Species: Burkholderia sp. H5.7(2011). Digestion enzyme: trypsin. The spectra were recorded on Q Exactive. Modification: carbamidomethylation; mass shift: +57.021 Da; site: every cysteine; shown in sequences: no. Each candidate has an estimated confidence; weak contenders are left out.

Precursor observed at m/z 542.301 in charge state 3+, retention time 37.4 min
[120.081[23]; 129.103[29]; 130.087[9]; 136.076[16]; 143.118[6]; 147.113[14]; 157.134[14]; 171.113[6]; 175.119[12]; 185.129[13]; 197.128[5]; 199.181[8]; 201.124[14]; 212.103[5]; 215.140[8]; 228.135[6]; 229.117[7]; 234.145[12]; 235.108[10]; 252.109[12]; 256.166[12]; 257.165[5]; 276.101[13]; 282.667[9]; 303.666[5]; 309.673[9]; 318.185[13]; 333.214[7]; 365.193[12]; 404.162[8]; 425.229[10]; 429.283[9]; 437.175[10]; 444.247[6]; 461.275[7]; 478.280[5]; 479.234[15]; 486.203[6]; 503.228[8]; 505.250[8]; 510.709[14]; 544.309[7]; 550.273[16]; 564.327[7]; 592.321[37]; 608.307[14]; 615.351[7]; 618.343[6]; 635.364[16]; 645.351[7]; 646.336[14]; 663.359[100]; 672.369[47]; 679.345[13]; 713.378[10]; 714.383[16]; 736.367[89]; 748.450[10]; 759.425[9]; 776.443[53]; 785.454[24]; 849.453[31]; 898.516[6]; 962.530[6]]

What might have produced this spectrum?
GGHINLAILGAM(+15.99)QVSK, high

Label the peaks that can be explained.
663.359 b7 | 736.367 y7 | 776.443 b8 | 672.369 y7-CH4SO | 592.321 b6 | 849.453 y8 | 129.103 y1-H2O | 785.454 y8-CH4SO | 635.364 a7 | 479.234 b5 | 646.336 b7-NH3 | 147.113 y1 | 157.134 int(LA-CO) | 608.307 y5 | 185.129 int(LA) | 276.101 int(M(+15.99)Q) | 679.345 y6 | 234.145 y2 | 365.193 b4 | 252.109 b3 | 748.450 a8 | 425.229 y8²⁺ | 130.087 y1-NH3 | 404.162 int(GAM(+15.99)Q) | 645.351 b7-H2O | 544.309 y5-CH4SO | 461.275 y4 | 564.327 a6 | 615.351 y6-CH4SO | 333.214 y3 | 228.135 int(IN) | 143.118 int(LG-CO) | 171.113 int(LG) | 444.247 y4-NH3 | 962.530 y9 | 478.280 int(HINL)

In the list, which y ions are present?
y1, y2, y3, y4, y5, y6, y7, y8 and y9.